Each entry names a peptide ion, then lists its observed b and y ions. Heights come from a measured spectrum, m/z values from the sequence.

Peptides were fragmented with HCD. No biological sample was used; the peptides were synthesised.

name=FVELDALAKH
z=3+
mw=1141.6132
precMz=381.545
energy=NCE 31
(156.077,1000) y1, (355.209,430) y3, (654.357,360) y6, (468.293,240) y4, (284.172,220) y2
(539.330,210) y5, (247.144,180) b2, (767.441,140) y7, (327.682,130) y6^2, (270.169,120) y5^2
(384.224,100) y7^2, (376.187,80) b3, (448.745,70) y8^2, (234.650,60) y4^2, (498.280,40) y9^2
(896.484,40) y8, (489.271,20) b4, (604.298,20) b5
//

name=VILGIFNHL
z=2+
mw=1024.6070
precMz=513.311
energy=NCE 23
(813.462,1000) y7, (213.160,570) b2, (700.378,470) y6, (407.235,160) y7^2, (530.272,140) y4
(132.102,100) y1, (326.244,90) b3, (643.356,90) y5, (383.265,60) b4, (926.546,60) y8
(269.161,30) y2, (463.777,30) y8^2
//

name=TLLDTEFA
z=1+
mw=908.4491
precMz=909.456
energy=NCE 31
(215.139,1000) b2, (237.123,360) y2, (443.250,250) b4, (328.223,190) b3, (544.298,160) b5
(673.340,120) b6, (820.409,50) b7, (366.166,40) y3, (467.214,30) y4
//

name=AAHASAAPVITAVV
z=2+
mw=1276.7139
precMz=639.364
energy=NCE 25
(495.772,1000) b11^2, (445.248,448) b10^2, (531.291,448) b12^2, (217.155,345) y2, (776.405,310) b9
(580.284,276) b7, (1061.574,241) b12, (580.825,207) b13^2, (889.489,207) b10, (388.706,138) b9^2
(339.172,69) b8^2, (509.247,69) b6, (990.537,69) b11, (389.239,34) y4
//

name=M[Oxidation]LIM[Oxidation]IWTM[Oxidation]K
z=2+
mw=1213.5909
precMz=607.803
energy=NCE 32
(261.127,1000) b2, (374.211,960) b3, (841.395,670) y6, (395.196,660) y3, (581.275,540) y4
(954.479,510) y7, (694.359,410) y5, (294.148,350) y2, (147.113,250) y1, (521.246,240) b4
(477.743,100) y7^2, (634.330,80) b5, (1067.563,70) y8, (421.201,50) y6^2
//

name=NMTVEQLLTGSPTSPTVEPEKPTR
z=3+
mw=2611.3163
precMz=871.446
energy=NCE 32
(727.410,1000) y6, (1153.621,970) y10, (719.880,780) y13^2, (246.091,550) b2, (1438.754,460) y13
(856.452,450) y7, (842.431,430) y16^2, (898.973,380) y17^2, (373.219,370) y3, (577.314,350) y10^2
(955.521,330) y8, (347.138,290) b3, (501.314,270) y4, (791.907,270) y15^2, (620.830,240) y11^2
(1240.653,230) y11, (763.396,220) y14^2, (1084.066,150) y20^2, (816.392,140) b7, (1582.807,140) y15
(1056.568,130) y9, (1683.855,130) y16, (1341.701,100) y12, (364.208,90) y6^2, (575.249,90) b5
(175.119,80) y1, (703.308,80) b6, (1019.544,80) y19^2, (446.207,70) b4, (1133.600,70) y21^2
(1184.124,70) y22^2, (1525.786,60) y14, (630.357,40) y5, (671.354,40) y12^2, (929.476,40) b8
(478.264,30) y8^2, (528.788,30) y9^2, (1796.939,20) y17, (276.167,10) y2, (1174.577,10) b11
(1249.644,10) y23^2
//

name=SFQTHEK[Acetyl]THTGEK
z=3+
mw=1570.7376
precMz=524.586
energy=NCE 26
(669.326,1000) y11^2, (605.297,620) y10^2, (554.773,260) y9^2, (235.108,220) b2, (713.323,170) b12^2
(742.860,150) y12^2, (434.225,70) y4, (147.113,60) y1, (363.166,50) b3, (486.243,50) y8^2
(571.283,50) y5, (672.331,50) y6, (971.479,40) y8, (333.177,30) y3, (421.722,30) y7^2
(569.767,30) b9^2, (286.145,20) y5^2, (464.214,20) b4, (601.273,20) b5, (620.291,20) b10^2
(648.802,20) b11^2, (842.437,20) y7
//

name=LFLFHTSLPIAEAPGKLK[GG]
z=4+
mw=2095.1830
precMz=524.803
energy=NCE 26
(656.409,1000) y5, (328.708,950) y5^2, (769.424,390) b14^2, (528.797,360) b9^2, (620.858,240) b11^2
(959.535,230) b8, (585.340,210) b10^2, (559.356,150) y4, (685.379,140) b12^2, (261.156,130) y1
(364.227,110) y6^2, (727.446,110) y6, (856.489,90) y7, (569.335,80) y10^2, (927.526,70) y8
(480.271,60) b8^2, (1169.672,60) b10, (1240.709,50) b11, (661.707,40) y17^3, (846.451,40) b7
//

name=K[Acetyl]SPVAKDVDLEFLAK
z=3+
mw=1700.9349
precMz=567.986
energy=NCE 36
(258.145,1000) b2, (218.150,860) y2, (1049.551,840) y9, (478.302,630) y4, (722.906,630) y13^2
(835.456,610) y7, (147.113,550) y1, (1248.683,510) y11, (720.429,500) y6, (331.234,440) y3
(607.345,410) y5, (1177.646,390) y10, (934.524,380) y8, (624.845,360) y11^2, (589.327,350) y10^2
(355.198,210) b3, (674.380,170) y12^2, (766.422,160) y14^2, (454.266,130) b4, (525.303,110) b5
(768.425,110) b7, (1347.752,90) y12, (327.203,70) b6^2, (384.716,70) b7^2, (982.520,70) b9
(1224.647,60) b11, (491.764,50) b9^2, (548.306,20) b10^2, (612.827,20) b11^2, (653.398,20) b6
//

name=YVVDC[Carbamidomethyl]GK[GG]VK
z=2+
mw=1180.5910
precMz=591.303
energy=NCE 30
(919.467,1000) y7, (820.398,540) y6, (263.139,500) b2, (705.371,280) y5, (545.341,110) y4
(460.237,80) y7^2, (1018.535,80) y8, (147.113,50) y1, (353.189,40) y5^2, (362.207,30) b3
(488.319,30) y3, (509.771,30) y8^2, (246.181,20) y2, (410.703,20) y6^2, (477.234,20) b4
//

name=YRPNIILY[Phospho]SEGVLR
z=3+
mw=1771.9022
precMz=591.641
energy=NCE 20
(508.744,1000) y8^2, (644.352,710) b5, (1016.481,600) y8, (757.436,570) b6, (903.397,480) y7
(660.367,330) y6, (444.293,290) y4, (557.278,290) b8^2, (379.221,270) b6^2, (565.286,270) y9^2
(435.763,200) b7^2, (573.336,160) y5, (175.119,90) y1, (600.794,70) b9^2, (870.520,70) b7
(288.203,50) y2, (330.687,50) y6^2, (727.376,50) y12^2, (1113.549,50) b8, (322.679,40) b5^2
//

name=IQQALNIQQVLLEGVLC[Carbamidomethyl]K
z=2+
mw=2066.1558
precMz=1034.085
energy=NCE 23
(913.514,1000) y16^2, (1286.714,980) y11, (576.317,800) y5, (781.457,800) b7, (420.228,770) y3
(554.330,730) b5, (705.360,680) y6, (818.444,640) y7, (931.528,620) y8, (1513.841,580) y13
(441.246,560) b4, (1136.642,520) b10, (370.208,500) b3, (307.143,440) y2, (1030.597,440) y9
(1158.655,420) y10, (668.373,360) b6, (1399.798,310) y12, (242.150,290) b2, (1037.574,270) b9
(1626.925,220) y14, (1362.810,210) b12, (1491.853,210) b13, (1249.726,200) b11, (909.515,180) b8
(519.296,60) y4, (1697.962,60) y15, (147.113,30) y1
//